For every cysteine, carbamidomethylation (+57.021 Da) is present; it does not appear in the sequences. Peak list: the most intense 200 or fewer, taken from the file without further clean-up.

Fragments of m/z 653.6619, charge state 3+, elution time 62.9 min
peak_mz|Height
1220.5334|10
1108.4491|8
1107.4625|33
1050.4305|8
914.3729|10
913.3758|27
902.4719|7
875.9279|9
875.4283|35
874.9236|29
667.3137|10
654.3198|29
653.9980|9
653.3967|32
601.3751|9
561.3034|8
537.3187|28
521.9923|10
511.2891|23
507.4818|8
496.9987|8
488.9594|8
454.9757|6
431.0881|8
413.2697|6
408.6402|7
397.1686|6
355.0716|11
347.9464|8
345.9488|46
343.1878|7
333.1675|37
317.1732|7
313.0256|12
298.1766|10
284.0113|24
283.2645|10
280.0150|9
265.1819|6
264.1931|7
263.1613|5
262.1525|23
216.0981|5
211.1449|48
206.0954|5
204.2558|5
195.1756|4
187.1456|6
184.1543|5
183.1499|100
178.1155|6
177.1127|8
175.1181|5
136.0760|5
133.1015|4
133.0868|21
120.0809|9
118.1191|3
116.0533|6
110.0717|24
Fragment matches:
* 175.1181 = y1 +R
* 262.1525 = y2 +S
* 667.3137 = y5 +FEE
* 913.3758 = y7 +MD
* 1050.4305 = y8 +H
* 1107.4625 = y9 +G
* 1220.5334 = y10 +I
* 874.9236 = y16^2
* 211.1449 = b2 +PL
* 298.1766 = b3 +S
* 183.1499 = a2
* 216.0981 = int SGA
* 110.0717 = imm H
* 120.0809 = imm F
* 184.1543 = a2 iso1
* 875.4283 = y16^2 iso1
* 875.9279 = y16^2 iso2
* 914.3729 = y7 iso1
Rank 1: PLSGAITVIGHMDFEESR (99%)
Modifications: none | Formula: C85H135N23O28S | Precursor mass error: +3.6 ppm | Intensity explained: 45% | Precursor neutral mass: 1957.964 Da

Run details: Sample: Homo sapiens. Fragmentation | HCD.